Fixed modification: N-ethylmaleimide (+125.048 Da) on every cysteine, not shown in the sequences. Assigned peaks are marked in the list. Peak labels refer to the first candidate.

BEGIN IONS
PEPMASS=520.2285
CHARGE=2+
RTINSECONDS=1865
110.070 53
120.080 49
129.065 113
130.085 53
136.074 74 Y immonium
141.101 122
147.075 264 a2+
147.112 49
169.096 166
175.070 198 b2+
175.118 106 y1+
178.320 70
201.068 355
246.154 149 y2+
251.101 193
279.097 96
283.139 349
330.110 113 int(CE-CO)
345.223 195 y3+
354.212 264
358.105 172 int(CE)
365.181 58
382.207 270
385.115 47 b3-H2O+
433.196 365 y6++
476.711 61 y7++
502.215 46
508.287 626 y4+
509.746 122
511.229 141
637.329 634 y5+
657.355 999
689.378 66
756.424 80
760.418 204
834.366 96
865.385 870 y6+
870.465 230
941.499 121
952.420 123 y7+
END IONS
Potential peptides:
  SSCEYVAR (confidence 99%)
Elemental formula: C43H66N12O16S; Theoretical neutral mass: 1038.4440 Da; Precursor mass error: -1.5 ppm; Share of listed intensity explained: 48%; Cleavages seen: 7 of 7; Measured neutral mass: 1038.442 Da; Peptide ends: one end was not made by the enzyme; Order taken from the database: none

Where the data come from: Organisms in this study: Yarrowia lipolytica and Rhodotorula toruloides. Proteins were cut into peptides with trypsin. Fragmentation = HCD.